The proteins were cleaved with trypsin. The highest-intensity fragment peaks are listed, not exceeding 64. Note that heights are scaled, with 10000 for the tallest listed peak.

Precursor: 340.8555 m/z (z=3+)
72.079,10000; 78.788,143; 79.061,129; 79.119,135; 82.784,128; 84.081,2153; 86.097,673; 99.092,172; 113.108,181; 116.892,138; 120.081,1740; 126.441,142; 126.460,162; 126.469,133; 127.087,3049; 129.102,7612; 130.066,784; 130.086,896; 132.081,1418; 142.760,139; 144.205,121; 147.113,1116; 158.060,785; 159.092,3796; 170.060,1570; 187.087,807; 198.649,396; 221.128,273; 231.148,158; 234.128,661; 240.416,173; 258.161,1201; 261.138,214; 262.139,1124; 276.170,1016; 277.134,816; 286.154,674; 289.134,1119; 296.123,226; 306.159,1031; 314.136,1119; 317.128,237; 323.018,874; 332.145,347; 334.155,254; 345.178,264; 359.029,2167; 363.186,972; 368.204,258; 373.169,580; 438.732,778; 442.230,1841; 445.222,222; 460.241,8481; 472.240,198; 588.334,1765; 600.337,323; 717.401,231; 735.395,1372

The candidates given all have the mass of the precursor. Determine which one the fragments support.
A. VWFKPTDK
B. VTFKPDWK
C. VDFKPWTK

A fits best. Per candidate, the matched b and y ions number 8 for A, 1 for B and 1 for C.

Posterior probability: 0.99
Ions assigned: 84.081 Imm-K-NH3; 120.081 Imm-F; 129.102 y1-H2O; 130.086 y1-NH3; 147.113 y1; 159.092 Imm-W; 258.161 a2; 262.139 y2; 276.170 int(FK); 286.154 b2; 296.123 int(PTD-H2O); 306.159 int(WF-CO); 314.136 int(PTD); 334.155 int(WF); 345.178 y3-H2O; 363.186 y3; 368.204 y6++; 442.230 y4-H2O; 460.241 y4; 588.334 y5; 735.395 y6